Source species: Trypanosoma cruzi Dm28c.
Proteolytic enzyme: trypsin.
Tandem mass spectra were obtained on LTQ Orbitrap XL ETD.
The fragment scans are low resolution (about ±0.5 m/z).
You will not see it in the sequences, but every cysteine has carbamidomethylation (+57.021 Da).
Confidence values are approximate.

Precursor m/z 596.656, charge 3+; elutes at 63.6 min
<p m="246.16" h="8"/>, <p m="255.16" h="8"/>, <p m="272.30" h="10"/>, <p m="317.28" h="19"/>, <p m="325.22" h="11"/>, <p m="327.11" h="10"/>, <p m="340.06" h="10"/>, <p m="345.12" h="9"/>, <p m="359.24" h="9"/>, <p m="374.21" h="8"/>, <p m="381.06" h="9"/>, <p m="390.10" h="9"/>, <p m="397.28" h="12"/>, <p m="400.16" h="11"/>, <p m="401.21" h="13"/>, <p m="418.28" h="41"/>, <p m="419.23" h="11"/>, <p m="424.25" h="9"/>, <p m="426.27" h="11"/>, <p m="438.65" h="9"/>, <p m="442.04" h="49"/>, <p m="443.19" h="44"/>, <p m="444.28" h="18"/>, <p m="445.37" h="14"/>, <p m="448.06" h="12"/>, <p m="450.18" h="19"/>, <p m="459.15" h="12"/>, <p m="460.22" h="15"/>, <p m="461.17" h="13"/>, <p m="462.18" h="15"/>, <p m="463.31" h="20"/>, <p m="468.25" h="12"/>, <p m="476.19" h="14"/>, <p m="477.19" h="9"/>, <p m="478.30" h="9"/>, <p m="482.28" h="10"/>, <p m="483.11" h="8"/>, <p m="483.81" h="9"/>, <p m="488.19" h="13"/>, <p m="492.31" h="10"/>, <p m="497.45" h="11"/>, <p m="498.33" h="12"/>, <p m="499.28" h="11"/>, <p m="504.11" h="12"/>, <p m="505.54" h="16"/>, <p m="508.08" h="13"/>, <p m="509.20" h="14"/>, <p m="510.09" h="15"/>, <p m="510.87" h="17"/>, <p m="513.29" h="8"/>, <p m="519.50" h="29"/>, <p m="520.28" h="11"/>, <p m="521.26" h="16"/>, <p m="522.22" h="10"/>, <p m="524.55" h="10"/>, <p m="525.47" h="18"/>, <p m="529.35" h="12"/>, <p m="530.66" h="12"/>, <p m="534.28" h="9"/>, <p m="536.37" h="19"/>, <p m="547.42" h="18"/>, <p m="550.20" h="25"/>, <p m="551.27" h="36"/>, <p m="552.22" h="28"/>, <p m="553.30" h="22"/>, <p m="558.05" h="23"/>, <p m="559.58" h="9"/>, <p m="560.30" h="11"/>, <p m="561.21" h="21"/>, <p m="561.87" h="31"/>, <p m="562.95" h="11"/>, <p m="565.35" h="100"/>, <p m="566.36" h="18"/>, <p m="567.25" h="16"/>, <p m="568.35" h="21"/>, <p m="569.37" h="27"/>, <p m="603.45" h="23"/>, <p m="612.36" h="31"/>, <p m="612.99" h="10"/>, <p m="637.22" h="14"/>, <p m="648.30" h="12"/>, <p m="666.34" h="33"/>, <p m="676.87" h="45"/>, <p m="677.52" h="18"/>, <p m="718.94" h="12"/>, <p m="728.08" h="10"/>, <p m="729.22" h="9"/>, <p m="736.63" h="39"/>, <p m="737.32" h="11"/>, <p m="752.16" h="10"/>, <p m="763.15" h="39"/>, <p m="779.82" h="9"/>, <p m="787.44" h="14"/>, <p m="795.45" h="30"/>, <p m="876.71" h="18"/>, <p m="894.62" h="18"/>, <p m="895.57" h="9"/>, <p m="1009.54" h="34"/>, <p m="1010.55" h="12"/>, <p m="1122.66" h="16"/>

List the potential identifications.
VPTPDVSVVDLTFTAAR (0.99)

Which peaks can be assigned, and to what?
mz,ion
246.16,y2
317.28,y3
401.21,y4-NH3
418.28,y4
419.23,y4 isotope
448.06,b9^2 or y8^2
492.31,b5-H2O
497.45,y9^2
561.87,b11^2
565.35,y5
566.36,y5 isotope
612.36,b12^2
666.34,y6
676.87,b13-H2O^2
736.63,b14^2
763.15,b15-H2O^2
795.45,b8
894.62,b9 or y8
1009.54,b10
1010.55,b10 isotope
1122.66,b11

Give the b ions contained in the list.
b8, b10, b11, b12 and b14.

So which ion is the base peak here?
The signal at m/z 565.35 is annotated y5: the last 5 residues (FTAAR), charge 1+.

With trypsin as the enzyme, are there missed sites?
Zero.